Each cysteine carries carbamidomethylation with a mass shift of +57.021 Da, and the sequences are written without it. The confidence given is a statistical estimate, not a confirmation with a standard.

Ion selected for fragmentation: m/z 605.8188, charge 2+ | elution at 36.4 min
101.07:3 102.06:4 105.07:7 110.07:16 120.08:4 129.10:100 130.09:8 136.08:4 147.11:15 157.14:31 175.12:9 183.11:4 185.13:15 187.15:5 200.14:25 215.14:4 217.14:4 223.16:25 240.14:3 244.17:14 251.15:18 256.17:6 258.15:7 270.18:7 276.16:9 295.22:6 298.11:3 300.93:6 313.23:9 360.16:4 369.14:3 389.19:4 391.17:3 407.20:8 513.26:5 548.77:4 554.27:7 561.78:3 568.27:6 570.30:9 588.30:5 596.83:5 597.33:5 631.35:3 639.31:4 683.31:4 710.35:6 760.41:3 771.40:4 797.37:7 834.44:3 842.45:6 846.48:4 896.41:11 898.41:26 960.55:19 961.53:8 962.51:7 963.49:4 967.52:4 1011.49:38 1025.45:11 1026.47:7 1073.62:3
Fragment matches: 147.11 = y1 +K; 276.16 = y2 +E; 407.20 = y3 +M; 554.27 = y4 +F; 683.31 = y5 +E; 797.37 = y6 +N; 898.41 = y7 +T; 1011.49 = y8 +L; 570.30 = y9 2+ +K; 200.14 = b2 +AK; 313.23 = b3 +L; 129.10 = y1-H2O; 130.09 = y1-NH3; 258.15 = y2-H2O; 389.19 = y3-H2O; 561.78 = y9-NH3 2+; 183.11 = b2-NH3; 295.22 = b3-H2O; 391.17 = internal NEF; 102.06 = imm E; 120.08 = imm F
ID: AKLTNEFMEK, 0.99
Formula: C53H87N13O17S
Theoretical neutral mass: 1209.6064 Da
Mass error: +13.8 ppm
Share of listed intensity explained: 48%
Cleavages seen: 9 of 9
Measured neutral mass: 1209.623 Da
Order not shown by the fragments: none

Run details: Conditions of this sample: material: bacterial cells; medium: meat simulation medium; time: exponential growth phase. Proteolysis was carried out with trypsin. Acquisition details: instrument Q Exactive HF-X, fragmentation HCD.